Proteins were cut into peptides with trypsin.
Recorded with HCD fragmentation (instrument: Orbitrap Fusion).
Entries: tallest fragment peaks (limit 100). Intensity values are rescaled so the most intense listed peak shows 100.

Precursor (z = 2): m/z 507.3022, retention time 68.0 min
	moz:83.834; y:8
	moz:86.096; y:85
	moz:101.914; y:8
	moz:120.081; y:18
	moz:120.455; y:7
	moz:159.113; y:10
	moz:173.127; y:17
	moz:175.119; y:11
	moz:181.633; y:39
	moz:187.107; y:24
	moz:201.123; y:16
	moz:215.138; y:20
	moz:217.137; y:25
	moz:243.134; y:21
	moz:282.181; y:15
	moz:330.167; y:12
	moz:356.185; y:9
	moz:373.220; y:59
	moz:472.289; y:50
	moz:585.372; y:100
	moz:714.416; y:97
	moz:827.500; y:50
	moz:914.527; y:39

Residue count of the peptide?
Residue count: 9.

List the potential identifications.
VSLELVPTR
Confidence: very strong, 99%

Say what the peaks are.
Imm-L/I at 86.096; a2 at 159.113; internal-SL-CO at 173.127; y1 at 175.119; b2 at 187.107; internal-SL at 201.123; internal-LE-CO at 215.138; internal-LE at 243.134; b3-H2O at 282.181; internal-SLE at 330.167; y3 at 373.220; y4 at 472.289; y5 at 585.372; y6 at 714.416; y7 at 827.500; y8 at 914.527

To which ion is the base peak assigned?
m/z 585.372 is identified as y5, representing the last 5 residues (LVPTR), charge 1+.

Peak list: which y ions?
y1, y3, y4, y5, y6, y7 and y8.